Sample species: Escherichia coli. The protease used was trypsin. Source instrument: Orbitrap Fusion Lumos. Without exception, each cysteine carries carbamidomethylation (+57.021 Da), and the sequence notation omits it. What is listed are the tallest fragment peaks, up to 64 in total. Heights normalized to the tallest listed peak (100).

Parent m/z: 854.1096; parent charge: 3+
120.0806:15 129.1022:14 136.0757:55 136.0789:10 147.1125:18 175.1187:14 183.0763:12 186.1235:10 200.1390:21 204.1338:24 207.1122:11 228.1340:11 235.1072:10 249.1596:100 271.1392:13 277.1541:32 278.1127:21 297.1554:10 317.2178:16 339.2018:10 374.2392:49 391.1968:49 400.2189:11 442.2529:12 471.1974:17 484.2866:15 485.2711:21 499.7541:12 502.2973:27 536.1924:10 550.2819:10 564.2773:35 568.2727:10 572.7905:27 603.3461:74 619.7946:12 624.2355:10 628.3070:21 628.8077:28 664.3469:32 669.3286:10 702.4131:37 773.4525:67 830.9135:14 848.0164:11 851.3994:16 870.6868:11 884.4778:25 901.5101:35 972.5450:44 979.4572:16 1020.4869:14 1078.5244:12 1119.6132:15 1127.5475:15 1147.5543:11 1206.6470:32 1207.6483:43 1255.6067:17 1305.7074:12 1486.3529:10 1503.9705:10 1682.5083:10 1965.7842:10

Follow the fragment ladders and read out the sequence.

The 3+ precursor ion, m/z 854.1096, has neutral mass 2559.307 Da.

y ladder, starting at 19.018 for water plus a proton, read from the C-terminus:
y1 147.1125: +128.0947 = K
y2 204.1338: +57.0213 = G
y3 317.2178: +113.0840 = L/I
y4 374.2392: +57.0214 = G
y5 502.2973: +128.0581 = Q
y6 603.3461: +101.0488 = T
y7 702.4131: +99.0670 = V
y8 773.4525: +71.0394 = A
y9 901.5101: +128.0576 = Q
y10 972.5450: +71.0349 = A
y11 1119.6132: +147.0682 = F
y12 1206.6470: +87.0338 = S
y13 1305.7074: +99.0604 = V
What remains between the final y ion and the whole peptide (MH+)? 1254.61 = a gap (residues unknown)

b ions read from the N-terminal end; the starting point is a proton (1.007):
b2 277.1541: +276.1468 = a gap consistent with L/I + Y
b3 391.1968: +114.0427 = N
b? 1127.5475: +736.3507 = a gap (residues unknown)
b? 1255.6067: +128.0592 = Q

Reading, N- to C-terminus: {276.1468}N{736.3507}QVSFAQAVTQGLGK (unresolved stretches are given as masses). Mass does not tell L from I, so L stands for either.

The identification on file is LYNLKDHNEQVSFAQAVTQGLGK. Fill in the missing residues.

LY weighs 276.147, for the gap of 276.1468.
LKDHNE weighs 736.350, for the gap of 736.3507.
The whole peptide comes to 2559.308 Da, against 2559.307 measured.

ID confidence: 0.99
Ions assigned:
147.1125  y_1
204.1338  y_2
317.2178  y_3
374.2392  y_4
502.2973  y_5
603.3461  y_6
702.4131  y_7
773.4525  y_8
901.5101  y_9
972.5450  y_10
1119.6132  y_11
1206.6470  y_12
1305.7074  y_13
277.1541  b_2
391.1968  b_3
499.7541  b_8^2
1127.5475  b_9
564.2773  b_9^2
1255.6067  b_10
628.3070  b_10^2
129.1022  y_1-H2O
186.1235  y_2-H2O
485.2711  y_5-NH3
442.2529  y_9-H2O^2
619.7946  b_10-NH3^2
669.3286  b_11-NH3^2
249.1596  a_2
200.1390  internal NL-CO
207.1122  internal SF-CO
228.1340  internal NL
235.1072  internal SF
271.1392  internal AQA
278.1127  internal YN
400.2189  internal QAVT
120.0806  Imm-F
136.0757  Imm-Y
628.8077  b_10^2 iso1
1207.6483  y_12 iso1